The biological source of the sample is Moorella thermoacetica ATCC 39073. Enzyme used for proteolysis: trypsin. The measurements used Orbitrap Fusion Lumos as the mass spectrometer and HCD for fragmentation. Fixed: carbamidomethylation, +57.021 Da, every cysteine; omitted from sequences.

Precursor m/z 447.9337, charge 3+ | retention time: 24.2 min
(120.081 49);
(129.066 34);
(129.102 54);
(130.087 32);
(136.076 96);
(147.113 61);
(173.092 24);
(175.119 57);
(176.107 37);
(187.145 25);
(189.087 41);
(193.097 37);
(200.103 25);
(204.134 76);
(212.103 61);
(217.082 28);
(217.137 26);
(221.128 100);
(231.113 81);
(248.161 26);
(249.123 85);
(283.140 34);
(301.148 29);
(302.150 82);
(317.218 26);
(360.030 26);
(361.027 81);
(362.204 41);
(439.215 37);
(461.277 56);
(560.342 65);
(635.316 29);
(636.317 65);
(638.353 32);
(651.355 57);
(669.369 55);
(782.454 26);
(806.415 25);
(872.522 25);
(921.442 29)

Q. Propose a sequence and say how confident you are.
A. GIRPGSTLVVNTK
Probability correct: 0.99

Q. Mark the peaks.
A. 560.342 [y5]; 147.113 [y1]; 651.355 [b7-H2O]; 461.277 [y4]; 669.369 [b7]; 129.102 [y1-H2O]; 362.204 [y3]; 130.087 [y1-NH3]; 248.161 [y2]; 782.454 [b8]; 173.092 [y3-NH3++]

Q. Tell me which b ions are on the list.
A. b7 and b8.

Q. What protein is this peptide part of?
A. Oxalate oxidoreductase subunit delta (Moth_1593, Q2RI40), residues 104 to 116; the same sequence is also encoded elsewhere (other genes: 1).

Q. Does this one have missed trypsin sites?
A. Count: 0.

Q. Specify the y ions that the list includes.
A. y1, y2, y3, y4 and y5.